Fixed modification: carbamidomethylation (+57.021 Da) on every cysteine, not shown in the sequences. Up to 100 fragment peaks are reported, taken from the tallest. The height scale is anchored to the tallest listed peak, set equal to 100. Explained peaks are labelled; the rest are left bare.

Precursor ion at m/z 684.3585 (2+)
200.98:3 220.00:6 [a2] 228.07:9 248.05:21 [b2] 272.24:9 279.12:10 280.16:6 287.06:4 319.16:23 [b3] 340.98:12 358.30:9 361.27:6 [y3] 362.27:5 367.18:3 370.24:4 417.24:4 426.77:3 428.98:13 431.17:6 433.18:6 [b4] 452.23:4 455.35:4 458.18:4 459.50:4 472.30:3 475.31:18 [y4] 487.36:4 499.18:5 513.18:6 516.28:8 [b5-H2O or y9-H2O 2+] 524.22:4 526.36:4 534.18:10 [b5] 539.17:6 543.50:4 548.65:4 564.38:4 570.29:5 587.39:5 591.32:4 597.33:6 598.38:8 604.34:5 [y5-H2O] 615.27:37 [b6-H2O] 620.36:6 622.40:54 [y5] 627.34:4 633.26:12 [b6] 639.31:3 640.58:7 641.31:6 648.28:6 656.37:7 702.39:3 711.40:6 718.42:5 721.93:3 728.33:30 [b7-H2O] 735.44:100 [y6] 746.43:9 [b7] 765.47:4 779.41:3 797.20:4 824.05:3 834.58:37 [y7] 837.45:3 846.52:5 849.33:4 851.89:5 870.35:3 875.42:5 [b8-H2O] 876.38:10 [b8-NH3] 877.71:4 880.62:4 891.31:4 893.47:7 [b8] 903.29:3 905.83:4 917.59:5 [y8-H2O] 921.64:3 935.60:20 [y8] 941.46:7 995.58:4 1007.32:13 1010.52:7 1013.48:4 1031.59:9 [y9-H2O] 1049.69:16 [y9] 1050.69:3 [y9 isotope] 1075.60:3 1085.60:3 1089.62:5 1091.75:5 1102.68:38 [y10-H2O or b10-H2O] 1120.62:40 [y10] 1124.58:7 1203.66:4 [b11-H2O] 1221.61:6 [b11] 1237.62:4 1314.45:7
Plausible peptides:
  SCANTVIFNLTK (99%)
Mods: only the fixed ones
Molecular formula: C59H98N16O19S
Calculated monoisotopic mass: 1366.6915 Da
Precursor mass error: +8.0 ppm
Observed mass: 1366.702 Da

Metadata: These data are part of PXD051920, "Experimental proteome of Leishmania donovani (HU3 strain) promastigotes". The sample was sourced from Leishmania donovani. Deep proteome profiling of Leishmania donovani HU3 promastigotes used for proteogenomic re-annotation of the genome, including new protein-coding genes, N-terminal extensions and post-translational modifications. A single cultured sample was digested by different procedures (S-Trap or in-gel, trypsin or chymotrypsin) and analysed by LC-MS/MS; there are no experimental groups. Experimental condition: strain: HU3; material: promastigote cells; time: mid-logarithmic growth phase; medium: RPMI with 10% fetal bovine serum and hemin. Digested with trypsin. Run on LTQ Orbitrap Velos. Low-resolution MS/MS; allow 0.5 m/z on fragment masses.